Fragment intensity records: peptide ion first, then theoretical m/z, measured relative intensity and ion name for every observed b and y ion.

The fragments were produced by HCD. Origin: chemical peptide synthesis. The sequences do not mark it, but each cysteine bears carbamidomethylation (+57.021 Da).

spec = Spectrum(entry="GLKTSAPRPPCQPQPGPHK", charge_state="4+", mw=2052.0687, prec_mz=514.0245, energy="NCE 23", peaks=[(147.113, 59, "y1"), (191.116, 102, "y3^2"), (268.153, 78, "y5^2"), (299.208, 17, "b3"), (380.709, 163, "y7^2"), (389.210, 49, "b11^3"), (400.255, 22, "b4"), (406.243, 56, "b8^2"), (431.896, 77, "b12^3"), (438.246, 16, "y4"), (464.247, 44, "b13^3"), (499.258, 17, "y13^3"), (506.933, 52, "b14^3"), (535.299, 911, "y5"), (558.325, 38, "b6"), (583.311, 252, "b11^2"), (585.630, 25, "y16^3"), (628.328, 38, "y17^3"), (636.328, 59, "b18^3"), (647.340, 1000, "b12^2"), (695.867, 38, "b13^2"), (748.383, 37, "y13^2"), (759.896, 69, "b14^2"), (760.410, 225, "y7")])

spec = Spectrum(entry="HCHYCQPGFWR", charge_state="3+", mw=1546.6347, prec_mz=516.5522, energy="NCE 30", peaks=[(175.119, 91, "y1"), (218.082, 16, "b3^2"), (298.097, 123, "b2"), (299.613, 59, "b4^2"), (331.674, 206, "y5^2"), (361.198, 41, "y2"), (379.629, 214, "b5^2"), (435.156, 160, "b3"), (443.658, 241, "b6^2"), (508.267, 49, "y3"), (565.288, 217, "y4"), (598.219, 104, "b4"), (662.341, 1000, "y5"), (758.250, 124, "b5"), (790.399, 139, "y6"), (886.308, 69, "b6"), (950.430, 65, "y7"), (1113.493, 38, "y8")])

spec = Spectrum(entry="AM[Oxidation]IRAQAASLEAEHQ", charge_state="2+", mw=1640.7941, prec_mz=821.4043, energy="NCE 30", peaks=[(147.076, 131, "y1"), (219.080, 32, "b2"), (284.135, 1000, "y2"), (413.178, 159, "y3"), (458.737, 69, "b9^2"), (484.215, 234, "y4"), (488.265, 31, "b4"), (515.279, 20, "b10^2"), (559.302, 17, "b5"), (579.800, 150, "b11^2"), (613.258, 91, "y5"), (615.319, 72, "b12^2"), (679.840, 48, "b13^2"), (687.361, 38, "b6"), (712.368, 47, "y13^2"), (726.342, 57, "y6"), (748.370, 518, "b14^2"), (758.398, 54, "b7"), (813.374, 227, "y7"), (829.435, 93, "b8"), (884.411, 22, "y8"), (916.467, 76, "b9"), (955.448, 47, "y9"), (1029.551, 99, "b10"), (1154.544, 44, "y11"), (1158.594, 199, "b11"), (1229.631, 164, "b12"), (1358.673, 655, "b13")])

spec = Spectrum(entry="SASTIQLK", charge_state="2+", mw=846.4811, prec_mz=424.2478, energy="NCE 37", peaks=[(147.113, 408, "y1"), (159.076, 1000, "b2"), (246.108, 56, "b3"), (251.173, 18, "y4^2"), (260.197, 542, "y2"), (345.213, 13, "y6^2"), (388.255, 333, "y3"), (501.340, 389, "y4"), (602.387, 175, "y5"), (689.419, 470, "y6"), (760.456, 31, "y7")])

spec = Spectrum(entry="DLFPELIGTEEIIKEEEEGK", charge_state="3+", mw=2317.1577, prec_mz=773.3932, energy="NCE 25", peaks=[(147.113, 2, "y1"), (204.134, 15, "y2"), (229.118, 311, "b2"), (333.177, 10, "y3"), (376.187, 149, "b3"), (462.219, 7, "y4"), (473.239, 7, "b4"), (481.245, 4, "y8^2"), (591.262, 4, "y5"), (602.282, 4, "b5"), (666.830, 3, "y11^2"), (715.366, 12, "b6"), (717.354, 10, "y12^2"), (720.305, 6, "y6"), (745.865, 108, "y13^2"), (802.407, 69, "y14^2"), (828.450, 8, "b7"), (848.400, 13, "y7"), (858.949, 67, "y15^2"), (864.459, 3, "b15^2"), (923.470, 40, "y16^2"), (961.484, 8, "y8"), (971.996, 1000, "y17^2"), (1045.531, 117, "y18^2"), (1074.568, 5, "y9"), (1490.722, 4, "y13")])

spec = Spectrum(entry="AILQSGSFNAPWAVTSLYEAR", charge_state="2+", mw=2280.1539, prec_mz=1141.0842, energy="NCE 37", peaks=[(175.119, 253, "y1"), (185.128, 474, "b2"), (246.156, 522, "y2"), (298.213, 159, "b3"), (375.199, 119, "y3"), (426.271, 50, "b4"), (513.303, 39, "b5"), (538.262, 184, "y4"), (570.325, 14, "b6"), (651.346, 102, "y5"), (738.378, 178, "y6"), (739.375, 73, "y13^2"), (839.426, 375, "y7"), (918.468, 27, "b9"), (938.494, 203, "y8"), (989.505, 32, "b10"), (1009.531, 215, "y9"), (1195.611, 79, "y10"), (1292.663, 1000, "y11"), (1363.700, 240, "y12"), (1477.743, 174, "y13"), (1624.812, 83, "y14"), (1711.844, 51, "y15"), (1768.865, 81, "y16"), (1855.897, 74, "y17")])

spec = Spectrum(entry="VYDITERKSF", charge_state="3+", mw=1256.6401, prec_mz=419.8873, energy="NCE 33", peaks=[(166.086, 310, "y1"), (253.118, 200, "y2"), (263.139, 24, "b2"), (333.682, 8, "y5^2"), (378.166, 13, "b3"), (381.213, 40, "y3"), (384.206, 138, "y6^2"), (440.748, 192, "y7^2"), (498.261, 250, "y8^2"), (537.314, 120, "y4"), (579.793, 154, "y9^2"), (666.357, 220, "y5"), (767.405, 1000, "y6"), (880.489, 296, "y7"), (995.516, 248, "y8")])

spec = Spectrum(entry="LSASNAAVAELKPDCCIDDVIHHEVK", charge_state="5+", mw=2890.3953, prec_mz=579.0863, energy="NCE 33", peaks=[(147.113, 729, "y1"), (201.123, 317, "b2"), (246.181, 398, "y2"), (272.160, 73, "b3"), (325.174, 163, "y5^2"), (375.224, 98, "y3"), (381.716, 81, "y6^2"), (431.251, 85, "y7^2"), (473.235, 249, "b5"), (488.764, 141, "y8^2"), (512.283, 390, "y4"), (544.273, 590, "b6"), (546.278, 272, "y9^2"), (579.596, 168, "y14^3"), (602.820, 99, "y10^2"), (615.310, 377, "b7"), (622.294, 318, "y15^3"), (649.342, 463, "y5"), (703.003, 80, "y17^3"), (714.378, 82, "b8"), (726.682, 593, "y18^3"), (759.705, 270, "y19^3"), (762.426, 376, "y6"), (762.850, 97, "y12^2"), (783.384, 136, "y20^3"), (868.890, 1000, "y14^2"), (932.938, 127, "y15^2"), (976.521, 132, "y8"), (1089.520, 81, "y18^2"), (1091.548, 239, "y9")])